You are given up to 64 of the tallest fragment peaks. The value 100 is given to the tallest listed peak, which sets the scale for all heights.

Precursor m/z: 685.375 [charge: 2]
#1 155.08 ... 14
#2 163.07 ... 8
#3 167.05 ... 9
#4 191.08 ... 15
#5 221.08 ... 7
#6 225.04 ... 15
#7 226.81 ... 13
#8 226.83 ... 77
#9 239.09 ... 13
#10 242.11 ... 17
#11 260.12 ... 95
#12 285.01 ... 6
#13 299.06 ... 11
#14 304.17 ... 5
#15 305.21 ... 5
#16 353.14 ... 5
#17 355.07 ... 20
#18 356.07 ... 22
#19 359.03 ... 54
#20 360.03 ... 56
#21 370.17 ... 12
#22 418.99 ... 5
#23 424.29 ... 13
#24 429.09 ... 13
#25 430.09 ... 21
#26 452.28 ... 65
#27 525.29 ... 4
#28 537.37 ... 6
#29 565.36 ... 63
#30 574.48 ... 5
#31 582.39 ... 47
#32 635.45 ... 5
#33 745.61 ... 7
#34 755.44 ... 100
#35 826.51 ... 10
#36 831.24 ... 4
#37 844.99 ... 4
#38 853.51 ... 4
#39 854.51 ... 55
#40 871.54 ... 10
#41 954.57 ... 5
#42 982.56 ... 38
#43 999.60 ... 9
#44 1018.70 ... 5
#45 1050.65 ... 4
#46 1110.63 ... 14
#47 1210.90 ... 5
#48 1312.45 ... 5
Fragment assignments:
ion	m/z
b3	755.44
y3	260.12
b1	452.28
b2	565.36
b4	854.51
b5	982.56
y3-H2O	242.11
PG internal	155.08
b6	1110.63
a1	424.29
y4-H2O	370.17
a4	826.51
y2	163.07
a2	537.37
IW[Trp->Kynurenin] internal	304.17
cleaved tag	305.21
a5	954.57
Matches:
1) [TMTpro]-FIW[Trp->Kynurenin]VQQPGS - 90%
PTMs: a TMTpro tag on the N-terminus and oxidation to kynurenine on W3
Molecular formula: C58[13C]7H97N13[15N]2O17
Calculated mass: 1368.7362 Da
Bond coverage: 7 of 8
Precursor neutral mass: 1368.735 Da
Residues the ladder does not order: G8-S9

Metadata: Digest: trypsin. MS instrument: Orbitrap Fusion Lumos.